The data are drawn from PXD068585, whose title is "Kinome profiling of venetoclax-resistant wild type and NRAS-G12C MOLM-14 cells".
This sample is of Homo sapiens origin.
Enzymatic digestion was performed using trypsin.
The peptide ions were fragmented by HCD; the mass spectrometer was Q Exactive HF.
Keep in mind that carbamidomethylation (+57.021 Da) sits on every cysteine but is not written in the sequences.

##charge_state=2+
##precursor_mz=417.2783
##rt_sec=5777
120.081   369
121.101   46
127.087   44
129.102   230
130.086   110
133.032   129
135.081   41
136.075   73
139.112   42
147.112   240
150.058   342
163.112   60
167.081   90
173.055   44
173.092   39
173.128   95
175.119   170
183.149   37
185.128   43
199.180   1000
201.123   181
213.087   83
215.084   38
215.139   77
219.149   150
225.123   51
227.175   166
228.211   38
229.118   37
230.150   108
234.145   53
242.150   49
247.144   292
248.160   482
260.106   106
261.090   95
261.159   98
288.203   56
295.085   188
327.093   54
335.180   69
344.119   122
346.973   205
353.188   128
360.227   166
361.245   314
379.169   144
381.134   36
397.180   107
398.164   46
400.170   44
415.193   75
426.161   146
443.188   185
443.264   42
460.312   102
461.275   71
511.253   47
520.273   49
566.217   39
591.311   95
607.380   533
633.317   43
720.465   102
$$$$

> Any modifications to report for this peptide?
None to report.

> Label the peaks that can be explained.
mz,ion
147.11,y1
248.16,y2
361.25,y3
460.31,y4
607.38,y5
720.47,y6
227.18,b2
129.10,y1-H2O
130.09,y1-NH3
230.15,y2-H2O
199.18,a2
215.14,int. LT
219.15,int. FV-CO
247.14,int. FV
261.16,int. IF
360.23,int. IFV
461.28,int. FVLT
120.08,F immonium

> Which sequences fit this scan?
LIFVLTK
P(correct): 0.95

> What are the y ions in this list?
y1, y2, y3, y4, y5 and y6.